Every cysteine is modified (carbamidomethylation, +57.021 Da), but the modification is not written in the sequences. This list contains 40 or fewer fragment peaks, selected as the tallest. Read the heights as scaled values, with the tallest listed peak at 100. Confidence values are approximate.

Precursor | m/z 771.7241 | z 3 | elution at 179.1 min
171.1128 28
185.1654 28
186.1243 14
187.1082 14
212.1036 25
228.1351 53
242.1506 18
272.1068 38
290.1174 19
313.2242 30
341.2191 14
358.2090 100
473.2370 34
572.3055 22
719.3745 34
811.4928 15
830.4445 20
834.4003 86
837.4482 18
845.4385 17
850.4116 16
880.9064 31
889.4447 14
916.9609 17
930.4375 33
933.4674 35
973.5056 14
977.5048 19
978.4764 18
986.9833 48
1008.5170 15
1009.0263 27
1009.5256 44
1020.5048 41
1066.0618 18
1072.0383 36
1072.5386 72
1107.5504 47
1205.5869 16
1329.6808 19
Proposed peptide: VAGLLVLNYSNDYNHWLATK with a sodium ion in place of a proton (+21.982 Da) (unlocalised) (toss-up, 40%)
Explained peaks: 880.9064 = y14^2; 930.4375 = y15^2; 986.9833 = y16^2; 1072.0383 = y18^2; 1107.5504 = y19^2; 171.1128 = b2; 228.1351 = b3; 341.2191 = b4; 978.4764 = y16-NH3^2; 313.2242 = a4; 242.1506 = internal-AGL; 1072.5386 = y18^2 iso1

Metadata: The sample under study is from Mus musculus. Sample details: material: primary hepatocytes; genotype: liver-specific Cluh knockout. Digestion of the proteins employed trypsin. Note that the data were acquired on Q Exactive with HCD fragmentation.